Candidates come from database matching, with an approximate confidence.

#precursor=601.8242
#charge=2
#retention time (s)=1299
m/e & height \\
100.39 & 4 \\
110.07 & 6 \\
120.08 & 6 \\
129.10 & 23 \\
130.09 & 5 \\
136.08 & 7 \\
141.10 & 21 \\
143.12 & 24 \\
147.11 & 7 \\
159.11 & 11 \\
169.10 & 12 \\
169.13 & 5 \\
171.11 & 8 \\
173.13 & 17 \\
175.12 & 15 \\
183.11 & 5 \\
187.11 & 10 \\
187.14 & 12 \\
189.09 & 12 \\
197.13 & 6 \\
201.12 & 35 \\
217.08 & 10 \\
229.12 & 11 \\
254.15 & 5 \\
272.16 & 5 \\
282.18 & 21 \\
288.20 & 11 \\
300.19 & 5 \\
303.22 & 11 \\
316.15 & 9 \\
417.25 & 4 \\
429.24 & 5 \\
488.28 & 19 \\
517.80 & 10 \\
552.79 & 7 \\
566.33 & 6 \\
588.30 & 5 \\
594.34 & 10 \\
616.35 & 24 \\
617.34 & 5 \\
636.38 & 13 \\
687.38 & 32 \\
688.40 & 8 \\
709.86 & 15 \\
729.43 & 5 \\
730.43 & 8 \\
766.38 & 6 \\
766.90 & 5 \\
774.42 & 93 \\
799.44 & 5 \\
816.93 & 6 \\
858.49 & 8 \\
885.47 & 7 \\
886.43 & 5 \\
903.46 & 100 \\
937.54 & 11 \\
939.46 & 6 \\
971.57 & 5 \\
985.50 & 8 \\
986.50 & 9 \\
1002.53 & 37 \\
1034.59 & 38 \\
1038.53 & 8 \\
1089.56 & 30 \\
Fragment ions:
159.11,SV-CO internal
169.10,SV-H2O internal
173.13,a2
175.12,y1
183.11,b2-H2O
187.11,SV internal
189.09,ES-CO internal
201.12,b2
217.08,ES internal
229.12,VE internal
282.18,b3-H2O
288.20,y2
300.19,b3
316.15,SVE internal
417.25,y3
429.24,b4
488.28,y4
616.35,y5
687.38,y6
774.42,y7
886.43,y8-NH3
903.46,y8
985.50,y9-NH3
986.50,y9-NH3 isotope
1002.53,y9
1089.56,y10
Sequence: LSVESAQAELR (prob. 99%)
Calculated mass: 1201.6303 Da
Mass error: +3.0 ppm
Intensity explained: 61%
Backbone bonds with an ion: 10 of 10
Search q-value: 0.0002
From protein: Efflux RND transporter periplasmic adaptor subunit (C3Y92_16865, A0A4P6HQ36)
Position in protein: 109-119
Measured neutral mass: 1201.634 Da
Stretches of unproven order: none

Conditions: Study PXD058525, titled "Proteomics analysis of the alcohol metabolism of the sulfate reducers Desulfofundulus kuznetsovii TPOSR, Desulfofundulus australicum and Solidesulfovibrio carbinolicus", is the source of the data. Sample conditions: material: cells; genotype: wild type; treatment: electron donor: ethanol; dose: 20 mM; medium: sulfate basal medium with cobalt and vitamin B12; time: mid-exponential phase. For digestion, trypsin was used. Spectra from Orbitrap Exploris 480, fragmentation method HCD.